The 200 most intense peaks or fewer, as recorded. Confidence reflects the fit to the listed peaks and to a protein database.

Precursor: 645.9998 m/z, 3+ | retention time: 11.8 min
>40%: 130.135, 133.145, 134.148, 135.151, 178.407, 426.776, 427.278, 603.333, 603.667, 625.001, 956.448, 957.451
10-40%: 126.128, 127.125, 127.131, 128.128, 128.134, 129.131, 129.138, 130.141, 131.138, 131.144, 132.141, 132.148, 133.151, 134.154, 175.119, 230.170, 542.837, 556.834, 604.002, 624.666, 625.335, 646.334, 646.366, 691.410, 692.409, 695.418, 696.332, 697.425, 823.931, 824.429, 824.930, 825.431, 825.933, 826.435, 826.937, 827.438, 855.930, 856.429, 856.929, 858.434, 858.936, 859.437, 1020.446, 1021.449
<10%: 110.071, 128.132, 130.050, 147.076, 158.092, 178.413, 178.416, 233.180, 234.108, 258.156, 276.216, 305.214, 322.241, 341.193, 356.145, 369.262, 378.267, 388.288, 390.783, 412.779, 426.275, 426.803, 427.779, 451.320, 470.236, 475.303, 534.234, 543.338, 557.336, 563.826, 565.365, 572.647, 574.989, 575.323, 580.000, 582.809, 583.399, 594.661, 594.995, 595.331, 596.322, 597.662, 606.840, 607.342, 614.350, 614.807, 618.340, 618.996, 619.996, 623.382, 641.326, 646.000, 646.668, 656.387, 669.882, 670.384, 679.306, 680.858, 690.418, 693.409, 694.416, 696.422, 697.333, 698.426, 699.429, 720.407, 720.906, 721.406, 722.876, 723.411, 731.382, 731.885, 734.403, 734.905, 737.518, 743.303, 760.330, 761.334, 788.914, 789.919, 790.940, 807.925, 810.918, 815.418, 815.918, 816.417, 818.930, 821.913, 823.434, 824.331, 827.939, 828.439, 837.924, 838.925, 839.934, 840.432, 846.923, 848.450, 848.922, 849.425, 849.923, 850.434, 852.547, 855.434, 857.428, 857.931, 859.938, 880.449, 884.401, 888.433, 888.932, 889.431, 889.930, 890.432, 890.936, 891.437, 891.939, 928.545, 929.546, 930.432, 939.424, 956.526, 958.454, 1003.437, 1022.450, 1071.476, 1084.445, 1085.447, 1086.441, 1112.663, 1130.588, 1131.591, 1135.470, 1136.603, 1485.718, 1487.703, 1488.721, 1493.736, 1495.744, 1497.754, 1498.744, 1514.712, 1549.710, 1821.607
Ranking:
  [+304.2071]-K[+304.2071]DPYPEEM[+15.9949]M[+15.9949]R [0.99]
Modified residues: a TMTpro tag on the N-terminus, a TMTpro tag on K1, oxidation on M8 and oxidation on M9; Elemental formula: C71[13C]14H136N16[15N]4O26S2; Theoretical neutral mass: 1934.9727 Da; Error: +2.5 ppm; Share of listed intensity explained: 49%; Bond coverage: 8 of 9; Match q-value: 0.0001; Source protein: Tight junction protein 1 (TJP1, Q07157); Organism: Homo sapiens; Precursor neutral mass: 1934.978 Da
Peaks accounted for: 175.119 [y1] | 824.331 [y6] | 1084.445 [y8] | 737.518 [b1] | 369.262 [b1²⁺] | 852.547 [b2] | 426.776 [b2²⁺] | 475.303 [b3²⁺] | 1112.663 [b4] | 556.834 [b4²⁺] | 669.882 [b6²⁺] | 734.403 [b7²⁺] | 807.925 [b8²⁺] | 158.092 [y1-NH3] | 258.156 [y2-CH4SO] | 534.234 [y4-CH4SO] | 760.330 [y6-CH4SO] | 1020.446 [y8-CH4SO] | 1135.470 [y9-CH4SO] | 624.666 [precursor-CH4SO³⁺] | 646.000 [precursor³⁺] | 305.214 [whole tag] | 126.128 [reporter] | 127.125 [reporter] | 127.131 [reporter] | 128.128 [reporter] | 128.132 [reporter] | 128.134 [reporter] | 129.131 [reporter] | 129.138 [reporter] | 130.135 [reporter] | 130.141 [reporter] | 131.138 [reporter] | 131.144 [reporter] | 132.141 [reporter] | 132.148 [reporter] | 133.145 [reporter] | 133.151 [reporter] | 134.148 [reporter] | 134.154 [reporter] | 135.151 [reporter] | 427.278 [b2²⁺+i] | 427.779 [b2²⁺+2i] | 557.336 [b4²⁺+i] | 625.001 [precursor-CH4SO³⁺+i] | 625.335 [precursor-CH4SO³⁺+2i] | 670.384 [b6²⁺+i] | 734.905 [b7²⁺+i] | 761.334 [y6-CH4SO+i] | 1021.449 [y8-CH4SO+i] | 1022.450 [y8-CH4SO+2i] | 1085.447 [y8+i] | 1086.441 [y8+2i]

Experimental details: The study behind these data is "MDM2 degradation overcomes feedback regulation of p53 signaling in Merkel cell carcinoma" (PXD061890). Sample organism: Homo sapiens. Peptides were generated by digestion with trypsin. Fragmentation was carried out by HCD, with Orbitrap Fusion Lumos as the instrument.